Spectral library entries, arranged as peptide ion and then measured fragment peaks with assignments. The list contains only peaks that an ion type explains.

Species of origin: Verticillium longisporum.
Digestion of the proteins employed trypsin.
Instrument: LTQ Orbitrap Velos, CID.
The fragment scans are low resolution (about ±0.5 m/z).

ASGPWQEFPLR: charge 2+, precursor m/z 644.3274
288.2:19 (y2)
385.4:759 (y3)
386.5:25 (y3 M+1)
481.3:22 (b5-H2O)
488.4:43 (y7²⁺)
499.3:38 (b5)
532.3:473 (y4)
533.3:18 (y4 M+1)
536.8:436 (y8²⁺)
565.4:999 (y9²⁺)
608.8:130 (y10²⁺)
627.2:243 (b6)
635.3:537 (parent-H2O²⁺)
661.4:324 (y5)
662.4:49 (y5 M+1)
738.3:138 (b7-H2O)
756.3:127 (b7)
757.4:42 (b7 M+1)
789.4:246 (y6)
790.3:28 (y6 M+1)
885.3:175 (b8-H2O)
886.3:98 (b8-H2O M+1)
903.3:287 (b8)
904.3:47 (b8 M+1)
975.5:57 (y7)
1113.6:67 (b10)
1114.5:21 (b10 M+1)
1129.6:39 (y9)
1130.6:18 (y9 M+1)
Est. probability: 99%

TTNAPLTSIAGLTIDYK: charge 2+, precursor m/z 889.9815
388.2:354 (b4)
497.5:160 (y9²⁺)
570.2:174 (a6)
580.4:160 (b6-H2O)
639.4:999 (y5)
752.4:236 (y6)
809.4:691 (y7)
880.3:703 (y8)
1080.6:177 (y10)
1140.6:393 (b12)
1141.8:151 (b12 M+1)
1181.7:275 (y11)
1294.9:194 (y12)
1391.5:888 (y13)
Est. probability: 99%

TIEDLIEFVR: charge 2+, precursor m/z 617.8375
187.1:99 (a2)
215.1:85 (b2)
274.2:61 (y2)
421.4:237 (y3)
459.2:21 (b4)
510.8:24 (y8²⁺)
544.4:31 (a5)
550.3:445 (y4)
554.3:81 (b5-H2O)
572.2:119 (b5)
573.4:32 (b5 M+1)
609.0:44 (parent-H2O²⁺)
663.5:378 (y5)
685.4:148 (b6)
776.6:61 (y6)
796.4:70 (b7-H2O)
814.3:146 (b7)
891.5:199 (y7)
1002.6:37 (y8-H2O)
1020.6:999 (y8)
1060.4:244 (b9)
Est. probability: 99%